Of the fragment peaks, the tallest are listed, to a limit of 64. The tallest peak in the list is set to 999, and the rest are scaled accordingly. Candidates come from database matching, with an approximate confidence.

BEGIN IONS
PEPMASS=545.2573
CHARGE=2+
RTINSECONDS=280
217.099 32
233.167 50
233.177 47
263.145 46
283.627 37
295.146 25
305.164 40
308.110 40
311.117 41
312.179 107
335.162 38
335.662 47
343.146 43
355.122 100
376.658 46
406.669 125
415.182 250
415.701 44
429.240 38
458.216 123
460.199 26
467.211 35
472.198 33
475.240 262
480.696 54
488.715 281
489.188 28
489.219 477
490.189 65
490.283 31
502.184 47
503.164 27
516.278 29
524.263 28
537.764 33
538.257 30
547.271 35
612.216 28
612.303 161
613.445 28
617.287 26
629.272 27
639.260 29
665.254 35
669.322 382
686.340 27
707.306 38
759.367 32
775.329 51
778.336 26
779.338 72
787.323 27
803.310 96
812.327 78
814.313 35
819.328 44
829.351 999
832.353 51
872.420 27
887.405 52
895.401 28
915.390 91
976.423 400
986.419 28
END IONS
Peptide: IFC(+57.02)GHYHR
Confidence in the match: secure
Next best: none close
Modified residues: carbamidomethylation on C3; Elemental formula: C49H68N16O11S; Precursor mass error: +2.4 ppm; Intensity explained: 62%; Bonds covered: 7 of 7; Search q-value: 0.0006
Explained peaks: 312.18 -> y2 | 475.24 -> y3 | 612.30 -> y4 | 669.32 -> y5 | 335.16 -> y5^2 | 829.35 -> y6 | 415.18 -> y6^2 | 976.42 -> y7 | 488.72 -> y7^2 | 778.34 -> b6 | 915.39 -> b7 | 458.22 -> y3-NH3 | 812.33 -> y6-NH3 | 406.67 -> y6-NH3^2 | 460.20 -> b4-H2O | 233.17 -> a2 | 887.41 -> a7 | 355.12 -> int C(+57.02)GH | 502.18 -> int FC(+57.02)GH

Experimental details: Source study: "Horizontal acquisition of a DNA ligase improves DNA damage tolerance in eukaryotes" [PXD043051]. The specimen is from Adineta vaga. The sample: material: whole animal soluble protein extract. The sample was digested using trypsin. Note that the instrument was timsTOF Pro.